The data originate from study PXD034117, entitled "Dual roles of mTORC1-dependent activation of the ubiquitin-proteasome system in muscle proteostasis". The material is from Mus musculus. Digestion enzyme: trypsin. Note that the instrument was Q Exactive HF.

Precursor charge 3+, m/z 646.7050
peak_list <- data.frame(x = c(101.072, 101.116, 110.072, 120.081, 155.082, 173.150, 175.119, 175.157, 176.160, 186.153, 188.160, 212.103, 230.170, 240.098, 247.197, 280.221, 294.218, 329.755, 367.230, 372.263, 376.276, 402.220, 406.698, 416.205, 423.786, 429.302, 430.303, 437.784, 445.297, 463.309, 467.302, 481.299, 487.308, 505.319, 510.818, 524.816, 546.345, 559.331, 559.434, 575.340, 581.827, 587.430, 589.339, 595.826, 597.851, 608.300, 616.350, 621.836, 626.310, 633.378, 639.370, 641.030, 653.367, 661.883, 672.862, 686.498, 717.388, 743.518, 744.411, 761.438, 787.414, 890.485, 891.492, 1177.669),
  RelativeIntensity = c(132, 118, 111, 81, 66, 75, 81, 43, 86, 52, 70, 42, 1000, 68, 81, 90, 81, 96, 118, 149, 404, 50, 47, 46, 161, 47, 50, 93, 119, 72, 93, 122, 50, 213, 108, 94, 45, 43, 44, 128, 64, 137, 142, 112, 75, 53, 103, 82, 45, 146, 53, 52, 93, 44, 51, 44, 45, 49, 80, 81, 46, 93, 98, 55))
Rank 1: [+229.1629]-K[+229.1629]VGMSSEQQEK[+229.1629]
Chance of being right: 0.99
Elemental formula: C74[13C]12H147N18[15N]3O26S | Mass error: +3.7 ppm | Bond coverage: 10 of 10 | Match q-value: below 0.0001 | Taxon: Mus musculus | Order not shown by the fragments: none
Peak labels:
mz,ion
101.072,imm(Q)
230.170,tag ion
294.218,b1++
372.263,b3++
376.276,y1
437.784,b4++
481.299,b5++
487.308,y2-H2O
505.319,y2
524.816,b6++
559.434,a1
587.430,b1
589.339,b7++
616.350,y3-NH3
633.378,y3
641.030,precursor-NH3+++
653.367,b8++
686.498,b2
743.518,b3
744.411,y4-NH3
761.438,y4
890.485,y5
891.492,y5 13C
1177.669,b7